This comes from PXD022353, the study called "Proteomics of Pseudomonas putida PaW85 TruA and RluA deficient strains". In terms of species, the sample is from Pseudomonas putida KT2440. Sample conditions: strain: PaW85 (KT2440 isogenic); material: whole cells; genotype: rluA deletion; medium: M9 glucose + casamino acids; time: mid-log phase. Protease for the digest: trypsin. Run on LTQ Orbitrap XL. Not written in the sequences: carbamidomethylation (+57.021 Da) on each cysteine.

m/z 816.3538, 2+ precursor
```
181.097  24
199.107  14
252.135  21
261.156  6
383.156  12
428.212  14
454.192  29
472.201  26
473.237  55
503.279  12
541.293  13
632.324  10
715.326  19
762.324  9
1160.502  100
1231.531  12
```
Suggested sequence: SDPTAPDSVSSDPDNK (fairly confident, 90%)
Mods: none | Theoretical neutral mass: 1630.6958 Da | Share of listed intensity explained: 81% | Bonds covered: 6 of 15 | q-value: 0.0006 | Protein's organism: Pseudomonas putida | Neutral mass: 1630.693 Da | Residues the ladder does not order: S1-D2, P3-T4, P6-V9, S10-D12, P13-D14, N15-K16
Peak assignments:
internal PT-H2O: 181.10
internal PT: 199.11
y2: 261.16
b4-H2O: 383.16
b5-H2O: 454.19
b5: 472.20
y4: 473.24
y14(2+): 715.33
y7: 762.32
y11: 1160.50
y12: 1231.53